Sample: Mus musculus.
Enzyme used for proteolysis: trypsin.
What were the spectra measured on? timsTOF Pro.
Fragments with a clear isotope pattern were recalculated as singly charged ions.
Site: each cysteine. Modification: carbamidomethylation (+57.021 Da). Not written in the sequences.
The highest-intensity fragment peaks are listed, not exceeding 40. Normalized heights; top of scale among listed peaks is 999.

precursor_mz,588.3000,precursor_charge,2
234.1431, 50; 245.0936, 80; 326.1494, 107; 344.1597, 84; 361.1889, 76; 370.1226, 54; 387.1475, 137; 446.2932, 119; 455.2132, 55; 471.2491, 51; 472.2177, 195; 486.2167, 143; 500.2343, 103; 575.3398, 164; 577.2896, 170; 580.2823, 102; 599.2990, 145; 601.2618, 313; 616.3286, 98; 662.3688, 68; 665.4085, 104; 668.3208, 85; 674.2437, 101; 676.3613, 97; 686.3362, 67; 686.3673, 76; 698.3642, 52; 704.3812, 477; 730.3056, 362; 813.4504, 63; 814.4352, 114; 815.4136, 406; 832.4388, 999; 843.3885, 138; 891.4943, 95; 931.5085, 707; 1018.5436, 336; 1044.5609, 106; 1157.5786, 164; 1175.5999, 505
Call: [Delta:H(2)C(2)]-MSVQEEIVSK
How sure: probable
Could also be: none close
Mods: an acetaldehyde adduct on the N-terminus; Share of listed intensity explained: 76%; Backbone bonds with an ion: 8 of 9; Protein match: Cysteine-rich secretory protein 1 (Crisp1, Q03401); Location: 36-45; Organism: Mus musculus; Order not fixed by the main ion series: S9-K10
Peak assignments: y2 (234.1431), b2 (245.0936), b3-18 (326.1494), b3 (344.1597), internal QEE (387.1475), y4 (446.2932), b4 (472.2177), internal VQEE (486.2167), internal QEEI (500.2343), y5 (575.3398), b5 (601.2618), y6-18 (686.3673), y6 (704.3812), b6 (730.3056), y7-18 (814.4352), y7-17 (815.4136), y7 (832.4388), b7 (843.3885), y8 (931.5085), y9 (1018.5436), parent (1175.5999)